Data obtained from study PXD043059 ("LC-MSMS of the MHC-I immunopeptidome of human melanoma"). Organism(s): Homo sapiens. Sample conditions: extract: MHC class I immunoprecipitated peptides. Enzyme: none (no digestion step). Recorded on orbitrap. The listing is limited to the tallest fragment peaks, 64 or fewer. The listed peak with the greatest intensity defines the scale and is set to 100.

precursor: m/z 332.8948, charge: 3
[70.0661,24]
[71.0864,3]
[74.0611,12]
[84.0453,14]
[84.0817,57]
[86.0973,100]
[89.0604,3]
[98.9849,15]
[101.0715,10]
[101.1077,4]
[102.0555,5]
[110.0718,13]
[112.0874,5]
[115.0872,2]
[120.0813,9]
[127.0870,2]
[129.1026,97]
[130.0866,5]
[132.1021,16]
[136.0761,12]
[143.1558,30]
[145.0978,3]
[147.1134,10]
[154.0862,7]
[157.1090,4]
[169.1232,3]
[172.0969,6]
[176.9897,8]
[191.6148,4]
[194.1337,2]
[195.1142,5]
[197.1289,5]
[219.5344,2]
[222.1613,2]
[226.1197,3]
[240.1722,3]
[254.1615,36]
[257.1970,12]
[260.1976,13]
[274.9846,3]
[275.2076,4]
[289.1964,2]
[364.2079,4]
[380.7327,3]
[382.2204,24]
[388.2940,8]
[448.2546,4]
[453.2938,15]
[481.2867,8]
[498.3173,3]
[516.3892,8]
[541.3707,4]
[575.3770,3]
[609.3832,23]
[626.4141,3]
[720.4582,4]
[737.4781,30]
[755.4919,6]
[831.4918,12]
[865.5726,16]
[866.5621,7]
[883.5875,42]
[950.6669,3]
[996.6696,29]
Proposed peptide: RPQVKKKL
Confidence: high, 99%
Alternative assignments: none found
Matched intensity: 54%
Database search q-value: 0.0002
Measured neutral mass: 995.663 Da
Fragment ions: 86.0973 [imm. L/I] | 84.0817 [imm. K-NH3] | 254.1615 [b2] | 737.4781 [b6] | 996.6696 [precursor] | 382.2204 [b3] | 70.0661 [imm. P] | 609.3832 [b5] | 865.5726 [b7] | 132.1021 [y1] | 453.2938 [a4] | 84.0453 [imm. Q-NH3] | 260.1976 [y2] | 101.0715 [imm. Q] | 481.2867 [b4] | 388.2940 [y3] | 516.3892 [y4] | 112.0874 [imm. R-NH3] | 364.2079 [b3-H2O] | 720.4582 [b6-NH3] | 191.6148 [b3^2+] | 101.1077 [imm. K]